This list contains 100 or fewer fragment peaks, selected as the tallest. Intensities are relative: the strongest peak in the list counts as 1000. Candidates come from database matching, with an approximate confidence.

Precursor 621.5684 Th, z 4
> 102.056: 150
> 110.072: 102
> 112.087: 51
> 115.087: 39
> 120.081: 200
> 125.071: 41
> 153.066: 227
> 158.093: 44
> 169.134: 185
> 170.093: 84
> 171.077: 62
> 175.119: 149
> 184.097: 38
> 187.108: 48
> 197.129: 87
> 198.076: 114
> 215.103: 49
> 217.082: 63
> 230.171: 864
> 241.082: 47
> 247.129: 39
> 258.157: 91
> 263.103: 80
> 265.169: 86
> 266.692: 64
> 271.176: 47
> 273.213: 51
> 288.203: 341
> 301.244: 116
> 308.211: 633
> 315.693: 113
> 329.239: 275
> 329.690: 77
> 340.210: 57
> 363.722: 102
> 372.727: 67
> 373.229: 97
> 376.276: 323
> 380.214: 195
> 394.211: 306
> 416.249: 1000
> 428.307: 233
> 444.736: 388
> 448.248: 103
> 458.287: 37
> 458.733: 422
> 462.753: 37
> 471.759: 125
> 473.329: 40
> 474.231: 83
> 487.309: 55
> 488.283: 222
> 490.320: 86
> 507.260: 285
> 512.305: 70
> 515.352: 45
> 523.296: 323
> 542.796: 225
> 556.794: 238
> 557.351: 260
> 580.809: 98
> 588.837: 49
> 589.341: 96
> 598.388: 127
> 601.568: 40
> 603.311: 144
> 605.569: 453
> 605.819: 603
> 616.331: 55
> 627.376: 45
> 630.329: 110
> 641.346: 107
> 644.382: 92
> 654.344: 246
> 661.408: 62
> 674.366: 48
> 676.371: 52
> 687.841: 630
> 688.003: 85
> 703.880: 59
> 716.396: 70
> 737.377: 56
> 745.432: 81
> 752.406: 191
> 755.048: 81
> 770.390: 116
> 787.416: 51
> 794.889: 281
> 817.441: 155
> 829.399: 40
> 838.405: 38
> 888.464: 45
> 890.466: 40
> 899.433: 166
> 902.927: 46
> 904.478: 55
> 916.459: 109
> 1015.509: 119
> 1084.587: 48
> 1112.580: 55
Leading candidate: [TMT6plex]-E[Methyl]REEEPVFDVDSEM[Oxidation]RK[TMT6plex] [very likely, 90%]
Calculated monoisotopic mass: 2482.2415 Da; Intensity explained: 53%; Backbone bonds with an ion: 15 of 15; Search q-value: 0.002; Protein's organism: Mus musculus; Residues the ladder does not order: none
Marked peaks: 102.056 [imm(E)] | 112.087 [imm(R-NH3)] | 120.081 [imm(F)] | 230.171 [cleaved tag] | 265.169 [b2^2] | 266.692 [y2^2] | 308.211 [y3-CH4SO^2] | 329.690 [b3^2] | 340.210 [y3^2] | 373.229 [b1] | 376.276 [y1] | 394.211 [b4^2] | 416.249 [y5-CH4SO^2] | 448.248 [y5^2] | 458.733 [b5^2] | 507.260 [b6^2] | 512.305 [b2-NH3] | 515.352 [y2-NH3] | 556.794 [b7^2] | 605.569 [prec-CH4SO^4] | 605.819 [prec-CH4SO^4 iso1] | 630.329 [b8^2] | 641.346 [b3-NH3] | 687.841 [b9^2] | 737.377 [b10^2] | 770.390 [b4-NH3] | 787.416 [b4] | 794.889 [b11^2] | 829.399 [b12-H2O^2] | 838.405 [b12^2] | 888.464 [a5] | 899.433 [b5-NH3] | 902.927 [b13^2] | 916.459 [b5] | 1084.587 [a7] | 1112.580 [b7]

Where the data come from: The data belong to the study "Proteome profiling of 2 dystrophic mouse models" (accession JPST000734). In terms of species, the sample is from Mus musculus. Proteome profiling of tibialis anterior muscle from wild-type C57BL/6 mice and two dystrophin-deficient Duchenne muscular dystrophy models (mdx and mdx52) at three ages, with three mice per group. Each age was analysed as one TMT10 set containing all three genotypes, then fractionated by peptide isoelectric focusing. The sample: strain: C57BL/6 background; material: tibialis anterior muscle; health: mixed: healthy and Duchenne muscular dystrophy models; time: 16 weeks of age; multiplexed genotypes: wild type, mdx, mdx52 (3 mice each); fraction: IEF fraction 41. Proteins were subjected to digestion with trypsin. These are HCD spectra acquired on Q Exactive.